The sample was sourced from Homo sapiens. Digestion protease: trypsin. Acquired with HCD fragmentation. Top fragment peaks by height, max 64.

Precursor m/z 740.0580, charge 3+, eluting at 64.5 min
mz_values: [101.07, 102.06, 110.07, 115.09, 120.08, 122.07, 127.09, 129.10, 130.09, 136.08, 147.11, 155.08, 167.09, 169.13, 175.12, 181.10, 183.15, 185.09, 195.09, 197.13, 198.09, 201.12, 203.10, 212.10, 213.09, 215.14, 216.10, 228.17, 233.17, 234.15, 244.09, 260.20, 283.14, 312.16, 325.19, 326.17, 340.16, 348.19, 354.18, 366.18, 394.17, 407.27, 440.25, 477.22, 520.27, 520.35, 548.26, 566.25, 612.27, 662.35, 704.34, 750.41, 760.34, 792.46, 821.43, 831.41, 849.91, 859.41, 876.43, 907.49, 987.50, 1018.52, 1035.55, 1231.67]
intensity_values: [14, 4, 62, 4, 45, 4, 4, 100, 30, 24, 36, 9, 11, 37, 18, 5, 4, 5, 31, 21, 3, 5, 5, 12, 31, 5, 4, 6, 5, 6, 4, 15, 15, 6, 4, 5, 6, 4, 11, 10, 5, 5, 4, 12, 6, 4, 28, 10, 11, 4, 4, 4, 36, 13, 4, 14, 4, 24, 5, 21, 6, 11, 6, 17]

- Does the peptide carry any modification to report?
  Yes, modified as follows: deamidation on N14.

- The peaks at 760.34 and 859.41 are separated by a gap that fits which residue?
  The spacing of 99.07 matches valine (V), whose residue mass is 99.07.

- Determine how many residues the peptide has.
  A total of 21 residues.

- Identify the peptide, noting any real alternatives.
  1. HGPGQAPDVKPVQN(deam)GSQLFIK, probability 99%

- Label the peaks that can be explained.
  imm Q = 101.07 | imm H = 110.07 | imm F = 120.08 | internal GP-CO = 127.09 | y_1-H2O = 129.10 | y_1-NH3 = 130.09 | y_1 = 147.11 | internal GP = 155.08 | a_2 = 167.09 | internal PV-CO = 169.13 | internal PD-CO = 185.09 | b_2 = 195.09 | internal PV = 197.13 | internal SQ-H2O = 198.09 | internal GPG = 212.10 | internal PD = 213.09 | internal SQ = 216.10 | internal VK = 228.17 | internal QN(deam) = 244.09 | y_2 = 260.20 | internal PGQ = 283.14 | internal PDV = 312.16 | internal PVQ = 325.19 | internal GPGQ = 340.16 | internal PGQA = 354.18 | y_3 = 407.27 | internal PDVK = 440.25 | b_5 = 477.22 | a_6 = 520.27 | y_4 = 520.35 | b_6 = 548.26 | b_8 = 760.34 | y_7 = 792.46 | b_17++ = 849.91 | b_9 = 859.41 | y_8 = 907.49 | b_10 = 987.50 | y_9-NH3 = 1018.52 | y_9 = 1035.55 | y_11 = 1231.67

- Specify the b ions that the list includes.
  b2, b5, b6, b8, b9, b10 and b17.